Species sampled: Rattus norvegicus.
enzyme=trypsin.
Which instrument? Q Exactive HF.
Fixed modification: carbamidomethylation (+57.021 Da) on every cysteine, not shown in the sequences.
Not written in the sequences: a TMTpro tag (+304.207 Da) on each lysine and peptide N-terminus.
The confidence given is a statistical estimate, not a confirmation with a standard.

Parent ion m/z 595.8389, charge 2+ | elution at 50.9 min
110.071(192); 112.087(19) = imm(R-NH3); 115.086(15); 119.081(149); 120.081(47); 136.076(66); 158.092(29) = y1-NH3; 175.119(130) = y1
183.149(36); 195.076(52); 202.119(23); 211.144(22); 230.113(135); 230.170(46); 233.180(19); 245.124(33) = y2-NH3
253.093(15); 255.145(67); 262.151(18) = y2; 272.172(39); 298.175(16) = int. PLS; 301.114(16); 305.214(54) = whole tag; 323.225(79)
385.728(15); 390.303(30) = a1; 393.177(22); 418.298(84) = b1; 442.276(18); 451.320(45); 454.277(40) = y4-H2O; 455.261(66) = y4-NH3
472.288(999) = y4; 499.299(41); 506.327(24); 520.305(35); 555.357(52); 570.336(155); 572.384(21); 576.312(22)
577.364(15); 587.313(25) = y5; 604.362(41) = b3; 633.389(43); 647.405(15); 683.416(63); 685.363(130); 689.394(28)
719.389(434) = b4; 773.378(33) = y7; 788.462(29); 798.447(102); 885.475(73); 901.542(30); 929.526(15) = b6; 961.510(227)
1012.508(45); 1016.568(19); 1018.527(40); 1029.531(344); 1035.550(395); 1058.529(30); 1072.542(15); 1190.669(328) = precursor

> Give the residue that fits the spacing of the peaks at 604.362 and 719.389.
The spacing comes out at 115.027. That corresponds to aspartate (D), residue mass 115.027.

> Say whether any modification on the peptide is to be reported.
No reportable modification.

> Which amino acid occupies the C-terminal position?
R, that is, arginine.

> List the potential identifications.
  LGEDPLSR (firm)

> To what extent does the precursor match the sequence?
Error in ppm: +0.4 (calculated m/z 595.8386).

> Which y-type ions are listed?
y1, y2, y4, y5 and y7.

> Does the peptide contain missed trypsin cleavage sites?
None.